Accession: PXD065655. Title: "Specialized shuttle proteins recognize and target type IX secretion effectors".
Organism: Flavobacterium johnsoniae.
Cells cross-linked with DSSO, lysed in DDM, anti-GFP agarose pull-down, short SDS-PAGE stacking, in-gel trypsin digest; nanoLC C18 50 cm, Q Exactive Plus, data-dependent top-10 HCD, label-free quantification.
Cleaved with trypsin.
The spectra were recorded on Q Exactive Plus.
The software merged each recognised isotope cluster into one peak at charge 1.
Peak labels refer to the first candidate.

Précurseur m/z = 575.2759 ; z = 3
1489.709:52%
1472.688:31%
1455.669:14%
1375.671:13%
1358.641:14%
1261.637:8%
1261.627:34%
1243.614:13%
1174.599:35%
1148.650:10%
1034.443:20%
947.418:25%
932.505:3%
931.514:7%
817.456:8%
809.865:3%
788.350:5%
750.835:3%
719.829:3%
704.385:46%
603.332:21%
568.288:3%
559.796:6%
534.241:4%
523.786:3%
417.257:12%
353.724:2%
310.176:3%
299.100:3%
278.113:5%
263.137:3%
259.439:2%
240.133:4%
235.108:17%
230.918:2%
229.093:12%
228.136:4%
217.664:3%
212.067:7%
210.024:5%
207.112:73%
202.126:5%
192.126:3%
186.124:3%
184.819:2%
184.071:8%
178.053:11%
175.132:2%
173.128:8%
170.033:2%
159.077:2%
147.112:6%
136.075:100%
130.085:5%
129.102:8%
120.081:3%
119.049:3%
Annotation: 129.102 (y1-H2O), 130.085 (y1-NH3), 136.075 (immonium Y), 147.112 (y1), 207.112 (a2), 228.136 (internal-NI), 229.093 (internal-NN), 235.108 (b2), 278.113 (internal-YN), 417.257 (y3), 603.332 (y4), 704.385 (y5), 817.456 (y6), 931.514 (y7), 1174.599 (y10), 1243.614 (y11-H2O), 1261.627 (y11), 1358.641 (y12-NH3), 1375.671 (y12), 1472.688 (y13-NH3), 1489.709 (y13)
Peptide matches:
1. AYNNSGGENITWNRK (very high)
Calculated monoisotopic mass: 1722.8074 Da
Mass error: -0.9 ppm
Share of listed intensity explained: 72%
Source protein: SusC-like TonB-dependent receptor (Fjoh_0403, A5FMY7)
Position in protein: 458-472
Residues the ladder does not order: A1-Y2, G6-E8, N13-R14